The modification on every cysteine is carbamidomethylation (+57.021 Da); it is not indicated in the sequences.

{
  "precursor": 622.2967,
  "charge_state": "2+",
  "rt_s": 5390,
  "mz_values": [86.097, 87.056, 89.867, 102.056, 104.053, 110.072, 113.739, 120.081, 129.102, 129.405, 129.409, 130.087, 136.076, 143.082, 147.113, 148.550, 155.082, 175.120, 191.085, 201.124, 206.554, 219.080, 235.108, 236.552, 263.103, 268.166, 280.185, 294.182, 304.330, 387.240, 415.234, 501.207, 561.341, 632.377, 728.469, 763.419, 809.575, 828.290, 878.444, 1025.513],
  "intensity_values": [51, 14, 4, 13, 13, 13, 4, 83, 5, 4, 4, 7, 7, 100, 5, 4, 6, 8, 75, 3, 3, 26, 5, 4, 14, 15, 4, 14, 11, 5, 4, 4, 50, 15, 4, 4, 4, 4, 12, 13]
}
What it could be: {"SMFDMAPGLFK": "confident"}
Modified residues: none; Formula: C57H86N12O15S2; Theoretical neutral mass: 1242.5777 Da; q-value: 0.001; Observed mass: 1242.579 Da
Fragment annotation: immonium L/I 86.097, immonium M 104.053, immonium F 120.081, y1-H2O 129.102, y1-NH3 130.087, y1 147.113, PG internal 155.082, a2 191.085, b2 219.080, FD-CO internal 235.108, FD internal 263.103, PGL internal 268.166, y2 294.182, PGLF internal 415.234, y5 561.341, y6 632.377, y7 763.419, y8 878.444, y9 1025.513

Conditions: Proteins were cut into peptides with trypsin. Spectrometer: Q Exactive.